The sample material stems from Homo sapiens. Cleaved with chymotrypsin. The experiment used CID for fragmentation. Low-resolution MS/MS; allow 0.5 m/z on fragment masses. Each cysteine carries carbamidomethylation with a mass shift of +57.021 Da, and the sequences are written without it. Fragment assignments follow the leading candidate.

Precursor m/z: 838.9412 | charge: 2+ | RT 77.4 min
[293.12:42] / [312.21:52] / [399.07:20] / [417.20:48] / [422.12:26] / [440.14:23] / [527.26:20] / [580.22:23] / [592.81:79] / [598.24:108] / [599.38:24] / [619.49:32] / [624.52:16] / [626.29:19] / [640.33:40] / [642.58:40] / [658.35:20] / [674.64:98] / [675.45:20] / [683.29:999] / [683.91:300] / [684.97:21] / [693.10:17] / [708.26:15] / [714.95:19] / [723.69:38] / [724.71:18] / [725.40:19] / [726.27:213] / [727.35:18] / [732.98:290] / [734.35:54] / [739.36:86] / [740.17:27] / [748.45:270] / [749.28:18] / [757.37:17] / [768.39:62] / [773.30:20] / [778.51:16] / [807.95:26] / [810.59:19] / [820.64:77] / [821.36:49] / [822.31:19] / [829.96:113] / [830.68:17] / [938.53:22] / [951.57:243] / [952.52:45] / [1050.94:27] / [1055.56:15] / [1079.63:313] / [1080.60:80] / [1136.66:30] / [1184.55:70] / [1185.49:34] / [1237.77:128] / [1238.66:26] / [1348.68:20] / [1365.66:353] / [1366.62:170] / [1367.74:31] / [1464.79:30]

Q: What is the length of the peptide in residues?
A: Its length is 15 residues.

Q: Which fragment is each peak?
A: 440.14 (y3 +EEY); 598.24 (y5 +GT); 726.27 (y6 +Q); 938.53 (y8 +VL); 1365.66 (y12); 683.29 (y12++); 1464.79 (y13 +V); 732.98 (y13++); 312.21 (b3 +VLV); 739.36 (b7); 951.57 (b9 +VL); 1079.63 (b10 +Q); 1136.66 (b11 +G); 1237.77 (b12 +T); 748.45 (b14++ +EE); 293.12 (y2-H2O); 422.12 (y3-H2O); 580.22 (y5-H2O); 821.36 (y7-H2O); 829.96 (parent-H2O++); 599.38 (y5 isotope); 727.35 (y6 isotope); 740.17 (b7 isotope); 952.52 (b9 isotope); 1080.60 (b10 isotope); 1238.66 (b12 isotope); 1366.62 (y12 isotope)

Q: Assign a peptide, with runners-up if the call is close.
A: VLVPSKDVLQGTEEY [0.99]

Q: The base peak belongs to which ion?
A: You are looking at y12++ at m/z 683.29, which corresponds to the last 12 residues (PSKDVLQGTEEY), charge 2+.

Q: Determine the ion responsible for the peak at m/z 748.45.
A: Assignment for m/z 748.45: b14++, i.e. the first 14 residues (VLVPSKDVLQGTEE), charge 2+.

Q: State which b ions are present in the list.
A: b3, b7, b9, b10, b11, b12 and b14.

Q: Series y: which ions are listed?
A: y3, y5, y6, y8, y12 and y13.